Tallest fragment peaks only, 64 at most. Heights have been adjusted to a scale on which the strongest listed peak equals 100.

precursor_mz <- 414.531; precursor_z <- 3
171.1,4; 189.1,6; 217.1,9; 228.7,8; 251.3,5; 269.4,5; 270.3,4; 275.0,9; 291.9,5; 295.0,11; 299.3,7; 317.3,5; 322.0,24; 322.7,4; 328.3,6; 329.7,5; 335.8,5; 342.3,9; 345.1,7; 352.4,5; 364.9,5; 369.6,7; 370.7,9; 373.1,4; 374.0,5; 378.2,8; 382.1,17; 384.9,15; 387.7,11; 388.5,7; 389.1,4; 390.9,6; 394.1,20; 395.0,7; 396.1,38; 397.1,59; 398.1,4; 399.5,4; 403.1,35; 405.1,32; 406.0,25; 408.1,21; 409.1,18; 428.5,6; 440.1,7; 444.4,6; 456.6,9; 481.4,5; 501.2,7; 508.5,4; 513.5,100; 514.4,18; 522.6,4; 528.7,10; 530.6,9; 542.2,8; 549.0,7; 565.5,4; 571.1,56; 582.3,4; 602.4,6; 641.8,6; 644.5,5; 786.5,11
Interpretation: TDIHDFGPPDK
P(correct): 80%
Measured neutral mass: 1240.571 Da
Identified fragments: 513.5 (y5 or y9^2), 571.1 (y10^2), 322.0 (y6-H2O^2), 394.1 (b7^2), 384.9 (b7-H2O^2), 786.5 (b7), 217.1 (b2), 456.6 (y4 or y8^2), 342.3 (y3-NH3), 291.9 (b5^2), 582.3 (b5)

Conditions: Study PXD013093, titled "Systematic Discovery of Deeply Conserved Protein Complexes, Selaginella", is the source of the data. This one is from Selaginella moellendorffii. Sample details: run type: fraction series; material: green tissue; extract: native protein extract, size exclusion chromatography; fraction: SEC fraction 40. Protein cleavage by trypsin. Note that the instrument was Orbitrap Fusion Lumos. The fragment scans are low resolution (about ±0.5 m/z).